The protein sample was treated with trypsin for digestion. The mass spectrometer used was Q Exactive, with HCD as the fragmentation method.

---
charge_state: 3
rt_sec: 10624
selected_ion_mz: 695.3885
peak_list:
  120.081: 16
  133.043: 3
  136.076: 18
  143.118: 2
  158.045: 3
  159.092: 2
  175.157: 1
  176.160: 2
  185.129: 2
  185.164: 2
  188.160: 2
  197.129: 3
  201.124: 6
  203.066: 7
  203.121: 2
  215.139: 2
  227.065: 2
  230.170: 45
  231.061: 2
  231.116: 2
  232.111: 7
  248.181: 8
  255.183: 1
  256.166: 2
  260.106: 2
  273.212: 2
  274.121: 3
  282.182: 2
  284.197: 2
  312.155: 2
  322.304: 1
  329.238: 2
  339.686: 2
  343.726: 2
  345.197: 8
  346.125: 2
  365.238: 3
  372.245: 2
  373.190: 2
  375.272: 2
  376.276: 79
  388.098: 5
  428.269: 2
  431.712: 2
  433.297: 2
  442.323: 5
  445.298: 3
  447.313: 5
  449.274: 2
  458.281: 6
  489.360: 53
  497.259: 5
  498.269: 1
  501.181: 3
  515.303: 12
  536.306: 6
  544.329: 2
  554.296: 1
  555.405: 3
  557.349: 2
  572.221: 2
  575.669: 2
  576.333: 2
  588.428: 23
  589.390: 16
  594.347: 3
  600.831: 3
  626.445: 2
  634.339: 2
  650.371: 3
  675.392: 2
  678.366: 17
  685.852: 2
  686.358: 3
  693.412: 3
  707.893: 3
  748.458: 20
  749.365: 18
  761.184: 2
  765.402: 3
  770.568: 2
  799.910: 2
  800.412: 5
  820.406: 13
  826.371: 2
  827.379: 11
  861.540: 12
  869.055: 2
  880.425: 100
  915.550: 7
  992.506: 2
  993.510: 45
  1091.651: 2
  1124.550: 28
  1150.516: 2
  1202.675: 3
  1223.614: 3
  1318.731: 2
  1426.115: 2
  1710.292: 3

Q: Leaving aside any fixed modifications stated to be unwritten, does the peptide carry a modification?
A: Yes, a TMT 6/10/11-plex tag on the N-terminus, carbamidomethylation on C11 and a TMT 6/10/11-plex tag on K14.

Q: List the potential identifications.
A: (+229.16)-DIGYSDIMVLC(+57.02)VLK(+229.16)
Confidence: firm, 99%
Other possibilities: nothing close

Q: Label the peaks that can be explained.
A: [(133.04, "immonium C(cam)"), (136.08, "immonium Y"), (203.07, "SD internal"), (203.12, "MV-CO internal"), (230.17, "cleaved tag"), (231.12, "MV internal"), (232.11, "C(+57.02)V-CO internal"), (260.11, "C(+57.02)V internal"), (274.12, "LC(+57.02) internal"), (345.20, "b1"), (373.19, "VLC(+57.02) internal"), (376.28, "y1"), (458.28, "b2"), (489.36, "y2"), (515.30, "b3"), (588.43, "y3"), (650.37, "a4"), (678.37, "b4"), (748.46, "y4"), (765.40, "b5"), (861.54, "y5"), (880.43, "b6"), (993.51, "b7"), (1091.65, "y7"), (1124.55, "b8"), (1223.61, "b9")]

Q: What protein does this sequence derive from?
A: Phosphoribosyltransferase domain-containing protein 1 (PRTFDC1, Q9NRG1), residues 63 to 76.

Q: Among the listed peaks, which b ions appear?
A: b1, b2, b3, b4, b5, b6, b7, b8 and b9.